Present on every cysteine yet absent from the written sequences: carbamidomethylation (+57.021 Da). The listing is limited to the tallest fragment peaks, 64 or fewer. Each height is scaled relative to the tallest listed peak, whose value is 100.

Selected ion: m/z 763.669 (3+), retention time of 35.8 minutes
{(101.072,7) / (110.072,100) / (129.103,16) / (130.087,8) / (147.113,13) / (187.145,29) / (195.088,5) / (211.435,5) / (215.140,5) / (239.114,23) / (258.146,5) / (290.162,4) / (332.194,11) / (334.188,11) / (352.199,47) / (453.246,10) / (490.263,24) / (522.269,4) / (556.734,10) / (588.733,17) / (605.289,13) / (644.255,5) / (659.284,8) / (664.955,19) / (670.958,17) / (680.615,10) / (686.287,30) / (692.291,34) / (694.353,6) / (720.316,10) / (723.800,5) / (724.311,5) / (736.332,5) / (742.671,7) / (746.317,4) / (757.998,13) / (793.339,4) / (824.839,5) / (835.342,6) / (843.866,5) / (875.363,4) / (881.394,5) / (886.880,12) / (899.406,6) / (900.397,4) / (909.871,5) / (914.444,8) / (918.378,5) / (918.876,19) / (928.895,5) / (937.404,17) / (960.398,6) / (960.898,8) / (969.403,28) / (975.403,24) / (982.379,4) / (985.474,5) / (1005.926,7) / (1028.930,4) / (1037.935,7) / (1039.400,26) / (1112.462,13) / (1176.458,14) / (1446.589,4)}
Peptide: TLHTSTAMAAQHGM[Oxidation]DDDGTGQK (99%)
Chemical formula: C90H145N29O37S2; Intensity explained: 81%; Cleavages seen: 17 of 21; Protein: Gelsolin (GSN, P06396); Residues: 426-447; Taxon: Homo sapiens
Assigned peaks: 147.113 y1, 332.194 y3, 490.263 y5, 605.289 y6, 720.316 y7, 835.342 y8, 982.379 y9, 1039.400 y10, 1176.458 y11, 588.733 y11++, 1446.589 y14, 723.800 y14++, 824.839 y16++, 875.363 y17++, 918.876 y18++, 969.403 y19++, 1037.935 y20++, 692.291 y20+++, 215.140 b2, 352.199 b3, 453.246 b4, 914.444 b9, 985.474 b10, 129.103 y1-H2O, 130.087 y1-NH3, 258.146 y2-NH3, 918.378 y9-CH4SO, 975.403 y10-CH4SO, 1112.462 y11-CH4SO, 556.734 y11-CH4SO++, 644.255 y12-NH3++, 886.880 y18-CH4SO++, 909.871 y18-H2O++, 937.404 y19-CH4SO++, 960.398 y19-H2O++, 960.898 y19-NH3++, 1028.930 y20-H2O++, 334.188 b3-H2O, 522.269 b5-H2O, 694.353 b7-H2O, 187.145 a2, 757.998 parent-NH3+++, 195.088 internal HG, 239.114 internal HT, 101.072 Q immonium, 110.072 H immonium

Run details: Sample source (organism): Homo sapiens. Recorded for this sample: material: stimulated saliva; extract: LysC and trypsin digest; method: nano-LC C18 reversed phase, Q Exactive HF, top12 DDA HCD. Spectra were acquired by HCD fragmentation.